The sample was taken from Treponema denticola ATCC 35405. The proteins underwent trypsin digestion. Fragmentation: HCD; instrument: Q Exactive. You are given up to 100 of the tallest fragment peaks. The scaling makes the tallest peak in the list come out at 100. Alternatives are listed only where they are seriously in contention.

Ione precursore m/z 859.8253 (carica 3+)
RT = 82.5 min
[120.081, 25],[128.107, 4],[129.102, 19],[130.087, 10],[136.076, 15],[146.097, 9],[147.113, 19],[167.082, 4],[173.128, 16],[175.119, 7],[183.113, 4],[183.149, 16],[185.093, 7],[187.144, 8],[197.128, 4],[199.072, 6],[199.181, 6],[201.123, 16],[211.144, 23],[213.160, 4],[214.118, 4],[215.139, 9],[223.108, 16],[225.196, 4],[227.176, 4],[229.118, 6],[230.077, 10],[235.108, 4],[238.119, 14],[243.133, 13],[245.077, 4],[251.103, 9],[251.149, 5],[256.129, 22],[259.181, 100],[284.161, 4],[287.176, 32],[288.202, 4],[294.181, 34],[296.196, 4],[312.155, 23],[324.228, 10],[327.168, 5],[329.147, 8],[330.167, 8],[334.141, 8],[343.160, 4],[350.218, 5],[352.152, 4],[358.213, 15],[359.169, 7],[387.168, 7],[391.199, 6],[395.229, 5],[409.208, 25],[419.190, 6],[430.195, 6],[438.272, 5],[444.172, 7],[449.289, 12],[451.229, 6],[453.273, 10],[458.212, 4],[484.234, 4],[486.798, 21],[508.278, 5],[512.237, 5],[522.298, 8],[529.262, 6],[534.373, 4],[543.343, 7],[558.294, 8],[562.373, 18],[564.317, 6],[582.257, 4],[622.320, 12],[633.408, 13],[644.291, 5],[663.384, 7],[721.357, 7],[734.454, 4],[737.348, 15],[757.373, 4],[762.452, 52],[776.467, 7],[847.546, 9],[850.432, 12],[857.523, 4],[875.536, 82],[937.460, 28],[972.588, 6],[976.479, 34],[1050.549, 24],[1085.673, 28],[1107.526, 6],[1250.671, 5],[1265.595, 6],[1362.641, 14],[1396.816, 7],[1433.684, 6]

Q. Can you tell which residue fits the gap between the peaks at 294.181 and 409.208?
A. The distance between the peaks is 115.027, which fits the residue mass of aspartate (D), 115.027.

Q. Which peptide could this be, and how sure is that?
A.
#1 VLVHLAEIPLLESIISIDNVDFK [secure]

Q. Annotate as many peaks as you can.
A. 147.113 = y1 | 294.181 = y2 | 409.208 = y3 | 508.278 = y4 | 622.320 = y5 | 737.348 = y6 | 850.432 = y7 | 937.460 = y8 | 1050.549 = y9 | 1250.671 = y11 | 213.160 = b2 | 449.289 = b4 | 562.373 = b5 | 633.408 = b6 | 762.452 = b7 | 875.536 = b8 | 438.272 = b8++ | 972.588 = b9 | 486.798 = b9++ | 1085.673 = b10 | 543.343 = b10++ | 129.102 = y1-H2O | 130.087 = y1-NH3 | 391.199 = y3-H2O | 857.523 = b8-H2O | 1396.816 = b13-H2O | 534.373 = a5 | 734.454 = a7 | 847.546 = a8 | 312.155 = internal-LES-H2O | 324.228 = internal-IPL | 329.147 = internal-DNV | 330.167 = internal-LES | 343.160 = internal-IDN | 350.218 = internal-LVH | 430.195 = internal-SIDN | 444.172 = internal-DNVD | 451.229 = internal-HLAE | 453.273 = internal-EIPL | 120.081 = Imm-F

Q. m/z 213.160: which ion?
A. The signal at m/z 213.160 corresponds to b2, namely the first 2 residues (VL), charge 1+.